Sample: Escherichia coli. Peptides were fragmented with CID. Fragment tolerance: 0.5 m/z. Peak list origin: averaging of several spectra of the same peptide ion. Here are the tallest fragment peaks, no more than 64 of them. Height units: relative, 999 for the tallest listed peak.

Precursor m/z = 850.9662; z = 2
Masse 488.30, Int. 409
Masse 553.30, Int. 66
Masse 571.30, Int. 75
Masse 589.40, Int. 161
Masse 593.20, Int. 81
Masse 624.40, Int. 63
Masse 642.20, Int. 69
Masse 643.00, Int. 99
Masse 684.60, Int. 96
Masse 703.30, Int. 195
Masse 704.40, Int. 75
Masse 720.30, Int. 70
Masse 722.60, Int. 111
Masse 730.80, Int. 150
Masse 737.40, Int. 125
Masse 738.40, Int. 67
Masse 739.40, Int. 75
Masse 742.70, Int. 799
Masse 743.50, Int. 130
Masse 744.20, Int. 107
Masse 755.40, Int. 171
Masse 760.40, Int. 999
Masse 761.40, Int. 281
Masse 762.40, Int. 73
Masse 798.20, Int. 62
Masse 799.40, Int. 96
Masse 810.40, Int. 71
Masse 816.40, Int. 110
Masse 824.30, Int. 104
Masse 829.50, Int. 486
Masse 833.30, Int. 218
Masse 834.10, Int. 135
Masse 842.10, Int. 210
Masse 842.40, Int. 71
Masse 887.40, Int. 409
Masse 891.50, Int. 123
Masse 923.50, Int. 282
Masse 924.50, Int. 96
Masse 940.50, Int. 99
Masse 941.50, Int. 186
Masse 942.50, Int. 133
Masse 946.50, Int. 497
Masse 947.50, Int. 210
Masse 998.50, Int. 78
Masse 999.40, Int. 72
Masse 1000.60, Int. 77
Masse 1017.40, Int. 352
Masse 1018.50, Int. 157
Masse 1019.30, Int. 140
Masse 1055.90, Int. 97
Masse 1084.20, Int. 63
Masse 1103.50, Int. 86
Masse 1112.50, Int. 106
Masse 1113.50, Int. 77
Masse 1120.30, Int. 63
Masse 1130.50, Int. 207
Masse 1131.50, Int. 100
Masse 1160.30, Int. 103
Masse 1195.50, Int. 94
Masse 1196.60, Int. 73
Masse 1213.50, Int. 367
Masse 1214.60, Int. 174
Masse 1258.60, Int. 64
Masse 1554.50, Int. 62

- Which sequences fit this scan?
  IDTLQLASVGNTPLMK, probability 99%

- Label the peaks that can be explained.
    760.40 y7
  946.50 y9
  488.30 y4
  1213.50 b12
  1017.40 y10
  923.50 b9-H2O
  761.40 y7 13C
  947.50 y9 13C
  842.10 precursor-H2O^2
  1130.50 y11
  703.30 y6
  941.50 b9
  1214.60 b12 13C
  755.40 b7
  589.40 y5
  1018.50 y10 13C
  942.50 b9 13C
  737.40 b7-H2O
  1112.50 b11
  824.30 b8-H2O
  1131.50 y11 13C
  684.60 b6
  1195.50 b12-H2O
  998.50 b10
  1000.60 y10-NH3
  704.40 y6 13C
  553.30 b5-H2O
  1258.60 y12

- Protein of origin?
  HTH-type transcriptional regulator TreR (treR, P36673), residues 256 to 271.

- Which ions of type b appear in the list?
  b6, b7, b9, b10, b11 and b12.

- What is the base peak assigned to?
  Peak at m/z 760.40, assigned y7: the last 7 residues (GNTPLMK), charge 1+.